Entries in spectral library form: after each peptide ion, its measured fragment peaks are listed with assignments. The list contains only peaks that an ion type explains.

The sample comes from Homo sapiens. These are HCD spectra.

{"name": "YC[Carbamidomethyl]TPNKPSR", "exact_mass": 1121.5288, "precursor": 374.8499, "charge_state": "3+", "data": [[136.076,100,"imm Y"],[359.203,43,"y3"],[698.393,33,"y6"],[349.701,20,"y6++"],[601.341,16,"y5"],[175.119,12,"y1"],[234.090,11,"C[Carbamidomethyl]T-CO internal"],[487.298,10,"y4"],[212.103,8,"PN internal"],[262.086,5,"C[Carbamidomethyl]T internal"],[342.176,5,"y3-NH3"],[262.151,5,"y2"],[340.196,5,"PNK internal"],[681.365,5,"y6-NH3"],[341.189,5,"y3-H2O"],[400.224,4,"y7++"],[184.108,4,"PN-CO internal"],[301.174,3,"y5++"],[324.100,3,"b2"],[133.043,3,"imm C(cam)"],[471.727,3,"y8-NH3++"],[584.314,3,"y5-NH3"],[243.144,3,"NK internal"],[180.105,3,"y3++"]]}
Confidence in the match: very strong

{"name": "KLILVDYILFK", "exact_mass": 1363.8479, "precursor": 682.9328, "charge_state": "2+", "data": [[129.103,100,"y1-H2O"],[199.181,85,"LI-CO internal"],[227.176,74,"LI internal"],[1123.679,51,"y9"],[1010.595,44,"y8"],[897.511,35,"y7"],[340.260,32,"LIL internal"],[294.182,29,"y2"],[798.443,27,"y6"],[355.271,25,"b3"],[1236.765,24,"y10"],[337.261,20,"b3-H2O"],[468.356,20,"b4"],[407.266,20,"y3"],[242.187,18,"b2"],[147.113,17,"y1"],[567.425,15,"b5"],[1071.684,12,"b9"],[505.267,11,"DYIL internal"],[276.172,10,"y2-H2O"],[224.176,10,"b2-H2O"],[958.600,10,"b8"],[120.081,10,"imm F"],[392.183,9,"DYI internal"],[225.160,9,"b2-NH3"],[130.087,9,"y1-NH3"],[328.188,9,"LVD internal"],[674.422,9,"parent-NH3++"],[338.241,8,"b3-NH3"]]}
Confidence in the match: very strong

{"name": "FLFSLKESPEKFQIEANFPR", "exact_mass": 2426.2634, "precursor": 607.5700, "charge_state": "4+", "data": [[120.081,100,"imm F"],[233.165,45,"a2"],[733.366,18,"y6"],[604.323,18,"y5"],[261.160,15,"b2"],[723.378,11,"y18+++ iso1"],[272.172,9,"y2"],[533.285,8,"y4"],[1121.572,8,"y9"],[974.510,8,"y8"],[723.040,7,"y18+++"],[175.119,6,"y1"],[255.145,3,"y2-NH3"],[910.474,3,"y15++"],[276.135,3,"FQ internal"],[419.244,3,"y3"]]}
Confidence in the match: strong

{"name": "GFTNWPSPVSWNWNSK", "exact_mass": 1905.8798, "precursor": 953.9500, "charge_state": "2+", "data": [[1301.630,100,"y11"],[1117.544,54,"y9"],[589.238,51,"b5-NH3"],[120.081,43,"imm F"],[159.092,43,"imm W"],[921.421,40,"y7"],[177.102,37,"a2"],[402.177,34,"b4-H2O"],[648.312,32,"y5"],[301.129,28,"NW internal"],[216.097,25,"TN internal"],[288.135,25,"b3-H2O"],[1204.577,24,"y10"],[606.267,23,"b5"],[205.097,14,"b2"],[348.189,13,"y3"],[1283.626,12,"y11-H2O"],[834.394,10,"y6"],[130.085,9,"y1-NH3"],[578.269,9,"a5"]]}
Confidence in the match: very strong

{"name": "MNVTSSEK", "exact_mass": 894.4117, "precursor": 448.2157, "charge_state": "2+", "data": [[551.269,100,"y5"],[764.380,93,"y7"],[650.337,88,"y6"],[246.092,76,"b2"],[450.221,48,"y4"],[747.354,30,"y7-NH3"],[229.065,24,"b2-NH3"],[363.188,17,"y3"],[276.157,10,"y2"],[258.145,7,"y2-H2O"],[147.114,7,"y1"],[129.103,7,"y1-H2O"],[439.701,6,"parent-NH3++"],[345.160,6,"b3"],[218.096,6,"a2"],[533.258,6,"y5-H2O"],[186.124,6,"NV-CO internal"],[429.182,6,"b4-NH3"],[214.120,6,"NV internal"]]}
Confidence in the match: very strong